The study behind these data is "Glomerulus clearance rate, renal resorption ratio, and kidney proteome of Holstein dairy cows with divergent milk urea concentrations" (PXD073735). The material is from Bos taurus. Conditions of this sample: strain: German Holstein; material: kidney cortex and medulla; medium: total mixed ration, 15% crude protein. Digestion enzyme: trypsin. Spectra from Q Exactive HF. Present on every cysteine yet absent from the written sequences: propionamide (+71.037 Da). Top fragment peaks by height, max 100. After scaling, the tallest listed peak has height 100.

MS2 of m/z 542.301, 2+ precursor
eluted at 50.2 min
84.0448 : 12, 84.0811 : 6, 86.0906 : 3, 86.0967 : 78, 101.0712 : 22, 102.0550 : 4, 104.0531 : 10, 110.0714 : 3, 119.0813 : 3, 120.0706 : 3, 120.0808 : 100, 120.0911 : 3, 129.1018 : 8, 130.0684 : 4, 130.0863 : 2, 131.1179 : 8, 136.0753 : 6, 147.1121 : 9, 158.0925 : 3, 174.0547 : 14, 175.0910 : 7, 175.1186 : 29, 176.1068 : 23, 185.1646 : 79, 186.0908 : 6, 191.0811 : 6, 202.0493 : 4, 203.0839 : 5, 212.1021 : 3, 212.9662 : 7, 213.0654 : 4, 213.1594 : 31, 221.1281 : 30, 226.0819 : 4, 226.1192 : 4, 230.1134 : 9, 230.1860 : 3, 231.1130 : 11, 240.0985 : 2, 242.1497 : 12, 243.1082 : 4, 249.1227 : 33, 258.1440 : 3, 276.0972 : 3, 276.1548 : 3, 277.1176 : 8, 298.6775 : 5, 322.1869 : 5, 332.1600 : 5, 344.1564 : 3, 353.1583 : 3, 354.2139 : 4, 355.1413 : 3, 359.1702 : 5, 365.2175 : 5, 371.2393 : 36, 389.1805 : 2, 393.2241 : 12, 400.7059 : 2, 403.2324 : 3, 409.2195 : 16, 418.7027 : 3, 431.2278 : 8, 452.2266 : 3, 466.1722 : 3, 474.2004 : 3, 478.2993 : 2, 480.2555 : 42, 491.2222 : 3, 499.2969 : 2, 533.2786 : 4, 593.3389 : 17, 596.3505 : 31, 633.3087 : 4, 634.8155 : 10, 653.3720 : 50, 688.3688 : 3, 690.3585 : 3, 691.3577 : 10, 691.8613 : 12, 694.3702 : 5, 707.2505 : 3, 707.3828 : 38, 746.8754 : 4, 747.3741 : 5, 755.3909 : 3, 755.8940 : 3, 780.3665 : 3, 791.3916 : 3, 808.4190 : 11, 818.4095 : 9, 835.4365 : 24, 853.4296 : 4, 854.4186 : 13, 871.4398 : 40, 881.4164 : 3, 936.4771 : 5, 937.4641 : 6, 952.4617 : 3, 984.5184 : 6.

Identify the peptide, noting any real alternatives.
VLW(diox)GPQPVR
Match probability: 0.90
Other contenders: nothing close

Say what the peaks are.
185.1646 = a2; 86.0967 = immonium L/I; 653.3720 = y6; 871.4398 = y7; 371.2393 = y3; 596.3505 = y5; 213.1594 = b2; 175.1186 = y1; 101.0712 = immonium Q; 854.4186 = y7-NH3; 84.0448 = immonium Q-NH3; 431.2278 = b3; 984.5184 = y8; 298.6775 = y5++; 354.2139 = y3-NH3; 158.0925 = y1-NH3; 403.2324 = a3; 389.1805 = internal LW(diox)G; 499.2969 = y4

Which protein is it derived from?
Cadherin-16 (CDH16, Q5E9G7), residues 105 to 113.

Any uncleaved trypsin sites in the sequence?
The peptide contains none.

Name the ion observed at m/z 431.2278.
That's b3 at m/z 431.2278, in other words the first 3 residues (VLW), charge 1+.